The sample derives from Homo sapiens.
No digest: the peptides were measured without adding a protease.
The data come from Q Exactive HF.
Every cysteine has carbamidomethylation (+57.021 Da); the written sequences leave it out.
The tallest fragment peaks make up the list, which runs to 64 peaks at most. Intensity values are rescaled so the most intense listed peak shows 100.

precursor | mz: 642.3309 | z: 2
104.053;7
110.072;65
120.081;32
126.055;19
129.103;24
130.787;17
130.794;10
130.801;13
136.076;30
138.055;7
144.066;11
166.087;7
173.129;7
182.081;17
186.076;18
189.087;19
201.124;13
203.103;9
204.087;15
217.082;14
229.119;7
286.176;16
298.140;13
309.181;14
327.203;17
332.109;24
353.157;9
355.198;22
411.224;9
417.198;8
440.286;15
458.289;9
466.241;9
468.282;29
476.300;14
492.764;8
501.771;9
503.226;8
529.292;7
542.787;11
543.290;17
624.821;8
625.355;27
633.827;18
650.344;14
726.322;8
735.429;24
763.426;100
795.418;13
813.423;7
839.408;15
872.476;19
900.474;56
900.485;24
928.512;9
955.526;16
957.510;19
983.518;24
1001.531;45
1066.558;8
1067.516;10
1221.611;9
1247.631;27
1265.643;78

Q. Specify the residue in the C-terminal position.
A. Tyrosine, Y.

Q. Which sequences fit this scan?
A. RQAFFLHTTY 99%

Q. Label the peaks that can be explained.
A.
* 110.07 = imm H
* 120.08 = imm F
* 136.08 = imm Y
* 182.08 = y1
* 492.76 = b8-NH3++
* 503.23 = y4-H2O
* 542.79 = b9-H2O++
* 633.83 = parent-NH3++
* 650.34 = b5
* 735.43 = a6
* 763.43 = b6
* 900.49 = b7
* 983.52 = b8-H2O
* 1001.53 = b8

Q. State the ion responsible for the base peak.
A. That's b6 at m/z 763.426, in other words the first 6 residues (RQAFFL), charge 1+.